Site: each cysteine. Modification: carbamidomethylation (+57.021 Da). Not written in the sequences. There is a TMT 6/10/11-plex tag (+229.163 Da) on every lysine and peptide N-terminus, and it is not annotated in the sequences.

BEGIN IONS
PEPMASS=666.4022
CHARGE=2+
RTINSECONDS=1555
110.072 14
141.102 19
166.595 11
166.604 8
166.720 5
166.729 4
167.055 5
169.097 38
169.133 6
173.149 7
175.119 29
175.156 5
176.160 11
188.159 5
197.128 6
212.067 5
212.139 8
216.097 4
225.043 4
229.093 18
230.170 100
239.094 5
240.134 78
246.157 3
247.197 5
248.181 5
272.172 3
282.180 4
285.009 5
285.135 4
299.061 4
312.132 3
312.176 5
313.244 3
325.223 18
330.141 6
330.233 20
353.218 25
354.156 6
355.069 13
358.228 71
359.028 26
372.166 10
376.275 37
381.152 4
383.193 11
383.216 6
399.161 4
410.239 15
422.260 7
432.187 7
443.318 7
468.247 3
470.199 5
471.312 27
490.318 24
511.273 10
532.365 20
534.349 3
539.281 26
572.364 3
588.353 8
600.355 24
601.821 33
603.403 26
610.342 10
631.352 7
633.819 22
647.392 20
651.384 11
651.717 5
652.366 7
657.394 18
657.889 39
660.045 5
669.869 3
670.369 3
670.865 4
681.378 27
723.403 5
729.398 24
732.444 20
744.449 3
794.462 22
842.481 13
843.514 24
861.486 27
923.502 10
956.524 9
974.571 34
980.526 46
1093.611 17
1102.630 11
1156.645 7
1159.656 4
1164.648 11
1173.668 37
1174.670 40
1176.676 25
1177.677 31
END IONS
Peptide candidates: {"QIEELNK": 0.99}
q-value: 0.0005
Residues whose order the peaks leave open: none
Marked peaks: 230.17: tag ion, 330.23: a1, 358.23: b1, 376.28: y1, 443.32: a2, 471.31: b2, 490.32: y2, 572.36: a3, 600.36: b3, 603.40: y3, 657.39: precursor-H2O²⁺, 657.89: precursor-NH3²⁺, 729.40: b4, 732.44: y4, 842.48: b5, 861.49: y5, 956.52: b6, 974.57: y6

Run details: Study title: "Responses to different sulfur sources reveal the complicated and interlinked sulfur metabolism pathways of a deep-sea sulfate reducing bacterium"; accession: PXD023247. The sample originates from Oceanidesulfovibrio marinus. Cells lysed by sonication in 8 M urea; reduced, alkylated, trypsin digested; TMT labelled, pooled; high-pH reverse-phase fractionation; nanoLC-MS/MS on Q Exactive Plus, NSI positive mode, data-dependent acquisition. Sample details: run type: fraction series; strain: CS1; material: cells. Digest: trypsin. Instrument: Q Exactive Plus; fragmentation: HCD.